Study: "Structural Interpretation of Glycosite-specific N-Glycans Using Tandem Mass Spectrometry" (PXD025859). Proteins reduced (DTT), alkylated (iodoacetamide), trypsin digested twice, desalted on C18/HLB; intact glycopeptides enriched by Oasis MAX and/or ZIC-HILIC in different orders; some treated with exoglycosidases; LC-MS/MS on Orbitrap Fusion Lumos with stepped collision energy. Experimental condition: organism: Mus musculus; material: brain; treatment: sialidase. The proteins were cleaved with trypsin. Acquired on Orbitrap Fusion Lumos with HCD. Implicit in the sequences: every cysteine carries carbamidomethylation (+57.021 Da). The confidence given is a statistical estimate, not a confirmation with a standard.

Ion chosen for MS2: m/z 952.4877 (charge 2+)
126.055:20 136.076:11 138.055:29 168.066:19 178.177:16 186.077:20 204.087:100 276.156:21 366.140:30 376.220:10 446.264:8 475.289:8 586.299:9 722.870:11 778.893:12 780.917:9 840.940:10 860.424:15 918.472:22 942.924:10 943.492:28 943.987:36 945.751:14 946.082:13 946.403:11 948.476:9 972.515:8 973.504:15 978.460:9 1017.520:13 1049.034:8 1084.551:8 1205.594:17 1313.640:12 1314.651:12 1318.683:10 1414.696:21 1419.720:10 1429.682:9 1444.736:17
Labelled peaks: 376.220: y3; 475.289: y4; 978.460: y8; 1205.594: y10; 1419.720: y12; 778.893: y13++; 860.424: y14++; 586.299: b5; 1314.651: b11; 1429.682: b12; 136.076: imm Y
Potential peptides:
#1 AIYHTLNLCN[+0.9840]IDVTQK (probable)
Calculated mass: 1902.9509 Da
Precursor error: +5.2 ppm
Matched intensity: 18%
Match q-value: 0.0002
Neutral mass: 1902.961 Da
Residues whose order the peaks leave open: A1-I2, N7-L8, C9-I11, T14-K16